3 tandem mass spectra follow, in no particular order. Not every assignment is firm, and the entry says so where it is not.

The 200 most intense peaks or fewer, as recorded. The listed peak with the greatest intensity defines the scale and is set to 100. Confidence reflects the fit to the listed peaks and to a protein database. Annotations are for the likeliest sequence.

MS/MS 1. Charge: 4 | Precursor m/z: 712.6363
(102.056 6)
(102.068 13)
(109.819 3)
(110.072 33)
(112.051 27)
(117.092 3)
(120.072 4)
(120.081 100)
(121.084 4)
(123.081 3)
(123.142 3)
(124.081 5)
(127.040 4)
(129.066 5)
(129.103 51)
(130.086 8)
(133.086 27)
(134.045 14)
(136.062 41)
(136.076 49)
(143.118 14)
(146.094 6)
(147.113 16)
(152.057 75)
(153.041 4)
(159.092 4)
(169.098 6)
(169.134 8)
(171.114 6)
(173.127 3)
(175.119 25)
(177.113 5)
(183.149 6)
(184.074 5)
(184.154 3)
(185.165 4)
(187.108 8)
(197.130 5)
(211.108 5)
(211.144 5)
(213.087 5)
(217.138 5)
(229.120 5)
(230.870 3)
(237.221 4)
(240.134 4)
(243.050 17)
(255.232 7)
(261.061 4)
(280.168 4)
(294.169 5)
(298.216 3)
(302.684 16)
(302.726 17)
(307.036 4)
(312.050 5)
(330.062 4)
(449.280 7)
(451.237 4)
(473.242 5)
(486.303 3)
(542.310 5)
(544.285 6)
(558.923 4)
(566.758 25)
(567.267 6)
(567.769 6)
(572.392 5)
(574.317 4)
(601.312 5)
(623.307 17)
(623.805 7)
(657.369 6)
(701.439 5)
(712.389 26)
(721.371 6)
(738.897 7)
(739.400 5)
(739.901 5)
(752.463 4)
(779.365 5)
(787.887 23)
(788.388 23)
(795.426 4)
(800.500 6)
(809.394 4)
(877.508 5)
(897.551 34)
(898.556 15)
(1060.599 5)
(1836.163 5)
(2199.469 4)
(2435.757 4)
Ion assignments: y(1) at 175.119 | y(5) at 572.392 | y(6) at 701.439 | y(7) at 800.500 | y(8) at 897.551 | y(8)++ at 449.280 | y(9) at 1060.599 | b(7) at 809.394 | b(10)++ at 566.758 | b(11)++ at 623.307 | b(14)++ at 787.887 | b(11)-H3PO4++ at 574.317 | b(13)-H2O++ at 721.371 | b(14)-H3PO4++ at 738.897 | b(14)-NH3++ at 779.365 | b(15)-H3PO4++ at 795.426 | precursor++++ at 712.389 | Imm-E at 102.056 | Imm-H at 110.072 | Imm-Y at 136.076 | b(11)++ isotope at 623.805 | b(14)-H3PO4++ isotope at 739.400 | b(14)-H3PO4++ 2nd isotope at 739.901 | b(14)++ isotope at 788.388 | y(8) isotope at 898.556
Best match: S[Phospho]RTLTAVHDAILTDLVYPVEIVGKR selected as M+1
Estimated confidence: 70%
Alternative assignments: SRTLT[Phospho]AVHDAILTDLVYPVEIVGKR selected as M+1 - 10%; SRT[Phospho]LTAVHDAILTDLVYPVEIVGKR selected as M+1 - 10%

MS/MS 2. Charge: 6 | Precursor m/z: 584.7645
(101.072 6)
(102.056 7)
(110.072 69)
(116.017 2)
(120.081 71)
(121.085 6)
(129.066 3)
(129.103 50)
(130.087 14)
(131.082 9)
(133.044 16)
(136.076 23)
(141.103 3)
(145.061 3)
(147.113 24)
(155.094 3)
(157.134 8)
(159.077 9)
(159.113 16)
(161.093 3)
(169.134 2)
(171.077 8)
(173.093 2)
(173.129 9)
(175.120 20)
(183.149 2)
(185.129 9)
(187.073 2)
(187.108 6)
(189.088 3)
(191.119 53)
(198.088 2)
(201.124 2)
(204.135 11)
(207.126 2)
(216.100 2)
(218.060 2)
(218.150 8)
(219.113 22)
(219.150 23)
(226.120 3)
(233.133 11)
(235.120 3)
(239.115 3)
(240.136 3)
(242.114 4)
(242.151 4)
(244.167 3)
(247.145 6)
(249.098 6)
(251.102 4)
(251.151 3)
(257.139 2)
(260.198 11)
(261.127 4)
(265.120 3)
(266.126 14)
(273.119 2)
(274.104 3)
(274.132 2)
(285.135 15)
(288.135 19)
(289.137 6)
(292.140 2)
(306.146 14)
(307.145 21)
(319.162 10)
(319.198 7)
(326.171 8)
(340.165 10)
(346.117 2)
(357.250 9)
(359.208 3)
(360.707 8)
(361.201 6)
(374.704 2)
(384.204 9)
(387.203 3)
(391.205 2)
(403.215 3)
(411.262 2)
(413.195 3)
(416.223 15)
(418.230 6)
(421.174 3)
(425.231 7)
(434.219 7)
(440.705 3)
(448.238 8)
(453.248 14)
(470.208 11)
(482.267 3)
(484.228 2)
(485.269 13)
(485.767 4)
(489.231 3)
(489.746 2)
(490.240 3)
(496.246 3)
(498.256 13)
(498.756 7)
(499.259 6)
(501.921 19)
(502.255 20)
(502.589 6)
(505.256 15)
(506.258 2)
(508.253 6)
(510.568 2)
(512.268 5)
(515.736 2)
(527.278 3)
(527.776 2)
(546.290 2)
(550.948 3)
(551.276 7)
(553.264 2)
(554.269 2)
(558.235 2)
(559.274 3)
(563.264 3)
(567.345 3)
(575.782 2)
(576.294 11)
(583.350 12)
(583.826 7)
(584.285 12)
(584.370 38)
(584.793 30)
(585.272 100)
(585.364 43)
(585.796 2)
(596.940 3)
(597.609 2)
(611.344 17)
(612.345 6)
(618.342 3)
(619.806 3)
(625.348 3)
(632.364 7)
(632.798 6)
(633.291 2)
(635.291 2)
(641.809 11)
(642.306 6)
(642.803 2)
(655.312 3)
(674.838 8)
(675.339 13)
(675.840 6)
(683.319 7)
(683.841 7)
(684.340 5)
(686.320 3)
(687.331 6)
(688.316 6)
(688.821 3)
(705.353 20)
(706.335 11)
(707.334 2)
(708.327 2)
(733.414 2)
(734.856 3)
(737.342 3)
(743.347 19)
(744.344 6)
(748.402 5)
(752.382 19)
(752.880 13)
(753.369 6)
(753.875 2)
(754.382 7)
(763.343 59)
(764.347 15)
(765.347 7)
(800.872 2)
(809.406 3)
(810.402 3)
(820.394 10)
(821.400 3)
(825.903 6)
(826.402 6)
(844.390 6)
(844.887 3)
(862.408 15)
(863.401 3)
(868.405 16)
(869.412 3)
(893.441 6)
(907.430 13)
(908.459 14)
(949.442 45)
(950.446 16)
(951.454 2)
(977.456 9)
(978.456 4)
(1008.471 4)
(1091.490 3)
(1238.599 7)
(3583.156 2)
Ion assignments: y(1) at 175.120 | y(4) at 484.228 | y(6) at 686.320 | y(7) at 743.347 | y(8)++ at 440.705 | y(9) at 977.456 | y(9)++ at 489.231 | y(10) at 1091.490 | y(12)++ at 688.316 | y(14)+++ at 510.568 | y(15)++ at 800.872 | y(16)++ at 844.390 | y(16)+++ at 563.264 | y(17)+++ at 596.940 | b(3) at 361.201 | b(4) at 498.256 | b(5) at 611.344 | b(6) at 748.402 | b(6)++ at 374.704 | b(7)++ at 425.231 | b(9)++ at 527.278 | b(11)++ at 641.809 | y(2)-NH3 at 273.119 | y(8)-H2O at 862.408 | b(7)-H2O++ at 416.223 | b(10)-H2O++ at 575.782 | b(11)-H2O++ at 632.798 | b(11)-NH3++ at 633.291 | b(12)-H2O++ at 683.319 | a(5) at 583.350 | int SAG-H2O at 198.088 | int SAG at 216.100 | int AGP at 226.120 | int TN[Deamidated]G at 274.104 | int TFG-H2O at 288.135 | int GPH at 292.140 | int TFG at 306.146 | int TTH at 340.165 | int TFGD at 421.174 | Imm-H at 110.072 | Imm-F at 120.081 | Imm-C(cam) at 133.044 | Imm-F isotope at 121.085 | int TFG-H2O isotope at 289.137 | b(4) isotope at 499.259 | b(9)++ isotope at 527.776 | b(5) isotope at 612.345 | b(11)++ isotope at 642.306 | b(11)++ 2nd isotope at 642.803 | y(12)++ isotope at 688.821 | y(7) isotope at 744.344 | y(16)++ isotope at 844.887 | y(9) isotope at 978.456
Best match: RGFHIHTFGDNTN[Deamidated]GC[Carbamidomethyl]TSAGPHFNPHGTTHGDR
Estimated confidence: 55%
Alternative assignments: RGFHIHTFGDNTNGC[Carbamidomethyl]TSAGPHFNPHGTTHGDR selected as M+1 - 30%

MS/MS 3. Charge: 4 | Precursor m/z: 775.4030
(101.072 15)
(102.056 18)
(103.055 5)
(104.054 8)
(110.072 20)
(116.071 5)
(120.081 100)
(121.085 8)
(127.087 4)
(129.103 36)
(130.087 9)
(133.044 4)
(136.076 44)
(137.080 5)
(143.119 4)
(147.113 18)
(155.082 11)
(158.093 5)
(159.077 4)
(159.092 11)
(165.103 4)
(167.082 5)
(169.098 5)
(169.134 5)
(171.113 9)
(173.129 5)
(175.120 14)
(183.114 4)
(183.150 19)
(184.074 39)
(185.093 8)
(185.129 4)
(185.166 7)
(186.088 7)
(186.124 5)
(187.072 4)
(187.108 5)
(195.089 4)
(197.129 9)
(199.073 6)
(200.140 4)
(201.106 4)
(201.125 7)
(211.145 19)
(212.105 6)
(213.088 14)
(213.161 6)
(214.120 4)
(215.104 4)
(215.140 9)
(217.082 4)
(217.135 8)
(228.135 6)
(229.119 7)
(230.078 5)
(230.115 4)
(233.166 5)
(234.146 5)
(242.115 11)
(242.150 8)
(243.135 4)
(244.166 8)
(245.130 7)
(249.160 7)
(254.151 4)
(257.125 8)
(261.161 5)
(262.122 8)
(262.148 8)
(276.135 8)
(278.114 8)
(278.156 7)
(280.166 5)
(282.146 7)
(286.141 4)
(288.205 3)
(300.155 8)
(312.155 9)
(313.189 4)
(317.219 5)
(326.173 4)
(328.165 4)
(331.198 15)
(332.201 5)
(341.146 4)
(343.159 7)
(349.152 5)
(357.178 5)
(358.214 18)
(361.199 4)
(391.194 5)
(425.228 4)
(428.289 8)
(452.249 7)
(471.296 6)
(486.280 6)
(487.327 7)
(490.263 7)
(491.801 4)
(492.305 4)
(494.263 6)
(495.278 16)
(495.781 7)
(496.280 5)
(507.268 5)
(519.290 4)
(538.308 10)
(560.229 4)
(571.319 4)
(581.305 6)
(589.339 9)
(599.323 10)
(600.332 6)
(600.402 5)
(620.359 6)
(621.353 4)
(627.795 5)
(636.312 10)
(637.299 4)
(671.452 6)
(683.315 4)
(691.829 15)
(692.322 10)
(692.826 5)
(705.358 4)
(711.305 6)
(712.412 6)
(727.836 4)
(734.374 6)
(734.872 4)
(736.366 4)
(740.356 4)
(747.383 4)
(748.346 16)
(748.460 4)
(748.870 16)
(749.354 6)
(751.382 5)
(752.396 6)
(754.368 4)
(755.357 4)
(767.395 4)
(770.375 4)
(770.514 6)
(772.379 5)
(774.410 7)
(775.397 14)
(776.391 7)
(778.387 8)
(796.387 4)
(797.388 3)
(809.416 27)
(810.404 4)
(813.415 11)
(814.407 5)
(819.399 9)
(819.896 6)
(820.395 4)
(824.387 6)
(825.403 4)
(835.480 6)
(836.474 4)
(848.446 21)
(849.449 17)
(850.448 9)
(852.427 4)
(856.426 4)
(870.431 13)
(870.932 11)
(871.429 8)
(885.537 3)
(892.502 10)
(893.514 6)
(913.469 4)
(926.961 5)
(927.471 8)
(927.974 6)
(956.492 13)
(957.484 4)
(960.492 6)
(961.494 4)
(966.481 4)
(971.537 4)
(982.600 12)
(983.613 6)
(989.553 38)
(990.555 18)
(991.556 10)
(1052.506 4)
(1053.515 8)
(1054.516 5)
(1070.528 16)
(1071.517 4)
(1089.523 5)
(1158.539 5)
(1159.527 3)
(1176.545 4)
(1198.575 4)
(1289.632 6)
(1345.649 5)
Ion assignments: y(1) at 147.113 | y(2) at 278.156 | y(4) at 538.308 | y(7) at 835.480 | y(8) at 892.502 | y(9) at 989.553 | y(9)++ at 495.278 | b(7) at 813.415 | b(8) at 960.492 | b(9) at 1089.523 | b(11) at 1289.632 | b(14)++ at 819.399 | y(1)-H2O at 129.103 | y(1)-NH3 at 130.087 | y(9)-H2O at 971.537 | y(9)-H2O++ at 486.280 | b(2)-NH3 at 211.145 | b(7)-NH3 at 796.387 | b(9)-H2O at 1071.517 | b(10)-H2O at 1158.539 | b(10)-NH3 at 1159.527 | b(14)-H2O++ at 810.404 | b(25)-NH3++ at 1345.649 | int AAS-H2O at 212.105 | int AAA at 214.120 | int AAS at 230.115 | int PGS at 242.115 | int NAA at 257.125 | int NAAA at 328.165 | int YNA at 349.152 | int LNE at 357.178 | int PIF at 358.214 | int PIFI at 471.296 | int PGSPIF at 599.323 | Imm-E at 102.056 | Imm-M at 104.054 | Imm-F at 120.081 | Imm-Y at 136.076 | Imm-F isotope at 121.085 | Imm-Y isotope at 137.080 | y(9)++ isotope at 495.781 | y(9)++ 2nd isotope at 496.280 | int PGSPIF isotope at 600.332 | b(7)-NH3 isotope at 797.388 | b(14)++ isotope at 819.896 | b(14)++ 2nd isotope at 820.395 | b(8) isotope at 961.494 | y(9) isotope at 990.555 | y(9) 2nd isotope at 991.556
Best match: KVLNEDNFESLYNAAASEIPGSPIFIMK selected as M+1
Estimated confidence: 90%
Modifications: none
Molecular formula: C140H217N33O44S
Bonds covered: 11 of 27
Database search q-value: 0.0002
Residues the ladder does not order: K1-N7, S10-L11, Y12-A14, A15-I19, S22-I24, F25-I26

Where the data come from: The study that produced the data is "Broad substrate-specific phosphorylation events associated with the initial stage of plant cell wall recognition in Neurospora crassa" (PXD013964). Biological source: Neurospora crassa. Digestion of the proteins employed trypsin. The mass spectrometer used for acquisition was Q Exactive.